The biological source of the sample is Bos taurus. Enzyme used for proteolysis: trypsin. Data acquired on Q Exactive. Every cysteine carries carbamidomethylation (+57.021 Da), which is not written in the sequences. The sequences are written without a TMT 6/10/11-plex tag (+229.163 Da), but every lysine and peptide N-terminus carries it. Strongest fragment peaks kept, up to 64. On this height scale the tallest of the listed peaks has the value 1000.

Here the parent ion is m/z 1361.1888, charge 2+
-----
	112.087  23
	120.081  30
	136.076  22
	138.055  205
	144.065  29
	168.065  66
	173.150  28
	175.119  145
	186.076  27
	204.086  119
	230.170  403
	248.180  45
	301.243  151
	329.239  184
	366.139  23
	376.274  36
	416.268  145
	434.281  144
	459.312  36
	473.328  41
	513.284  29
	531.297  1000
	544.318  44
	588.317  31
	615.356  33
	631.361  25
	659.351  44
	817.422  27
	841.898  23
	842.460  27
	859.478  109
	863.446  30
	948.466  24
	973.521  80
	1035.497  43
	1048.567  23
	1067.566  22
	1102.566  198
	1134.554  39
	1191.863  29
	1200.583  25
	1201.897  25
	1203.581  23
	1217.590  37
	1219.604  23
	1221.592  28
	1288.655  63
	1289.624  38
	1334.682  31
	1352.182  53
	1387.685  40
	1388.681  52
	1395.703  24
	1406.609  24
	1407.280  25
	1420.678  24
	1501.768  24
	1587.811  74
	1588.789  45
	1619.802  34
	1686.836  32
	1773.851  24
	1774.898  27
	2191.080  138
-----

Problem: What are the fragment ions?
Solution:
- 175.119: y1
- 544.318: y5
- 615.356: y6
- 859.478: y8
- 973.521: y9
- 1102.566: y10
- 1217.590: y11
- 1387.685: y13
- 1587.811: y15
- 2191.080: y22
- 329.239: b1
- 416.268: b2
- 531.297: b3
- 588.317: b4
- 659.351: b5
- 817.422: b7
- 948.466: b8
- 1035.497: b9
- 1221.592: b11
- 1334.682: b12
- 1619.802: b15
- 513.284: b3-H2O
- 1203.581: b11-H2O
- 301.243: a1
- 631.361: a5
- 1352.182: p-H2O++
- 112.087: imm(R-NH3)
- 120.081: imm(F)
- 230.170: whole tag
- 1388.681: y13 M+1

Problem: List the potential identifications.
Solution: {"VSN[Deamidated]GAGTMSVSLVADENPFAQGALR": "99%"}

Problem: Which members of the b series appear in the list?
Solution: b1, b2, b3, b4, b5, b7, b8, b9, b11, b12 and b15.

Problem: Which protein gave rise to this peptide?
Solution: Gelsolin (GSN, Q3SX14), residues 252 to 276.

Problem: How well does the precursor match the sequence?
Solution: Theory gives m/z 1361.1894; the error is then -0.4 ppm.

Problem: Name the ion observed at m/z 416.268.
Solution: You are looking at b2 at m/z 416.268, which corresponds to the first 2 residues (VS), charge 1+.